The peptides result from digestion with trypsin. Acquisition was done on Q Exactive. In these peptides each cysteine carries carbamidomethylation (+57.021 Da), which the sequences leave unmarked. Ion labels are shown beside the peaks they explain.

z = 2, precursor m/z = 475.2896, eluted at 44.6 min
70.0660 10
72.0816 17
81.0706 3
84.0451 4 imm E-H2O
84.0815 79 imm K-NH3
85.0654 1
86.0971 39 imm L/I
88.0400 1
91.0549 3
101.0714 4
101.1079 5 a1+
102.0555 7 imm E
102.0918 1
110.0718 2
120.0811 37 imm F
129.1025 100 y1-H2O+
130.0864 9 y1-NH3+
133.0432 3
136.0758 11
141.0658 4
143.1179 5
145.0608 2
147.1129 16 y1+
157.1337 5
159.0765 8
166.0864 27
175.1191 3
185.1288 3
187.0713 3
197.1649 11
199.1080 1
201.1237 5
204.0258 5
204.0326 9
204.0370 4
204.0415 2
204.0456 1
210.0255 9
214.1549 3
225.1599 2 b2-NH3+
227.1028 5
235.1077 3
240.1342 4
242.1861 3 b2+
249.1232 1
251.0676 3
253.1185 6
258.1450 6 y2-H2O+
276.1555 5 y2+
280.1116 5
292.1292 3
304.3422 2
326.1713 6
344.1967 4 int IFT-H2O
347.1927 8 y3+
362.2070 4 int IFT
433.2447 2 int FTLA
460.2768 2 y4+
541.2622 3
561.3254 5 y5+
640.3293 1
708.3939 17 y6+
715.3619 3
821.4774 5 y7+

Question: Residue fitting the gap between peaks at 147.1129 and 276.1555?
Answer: It works out to 129.0426, which fits glutamate (E) (residue mass 129.0426).

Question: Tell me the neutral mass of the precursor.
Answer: 948.565 Da, the result of (m/z minus 1.00728) times 2.

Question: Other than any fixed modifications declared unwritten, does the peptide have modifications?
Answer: No modification to report.

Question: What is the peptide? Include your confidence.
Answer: KIFTLAEK
Estimated confidence: almost certain

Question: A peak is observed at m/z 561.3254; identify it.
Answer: The peak at m/z 561.3254 belongs to y5+, i.e. the last 5 residues (TLAEK), charge 1+.

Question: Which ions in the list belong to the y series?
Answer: y1, y2, y3, y4, y5, y6 and y7.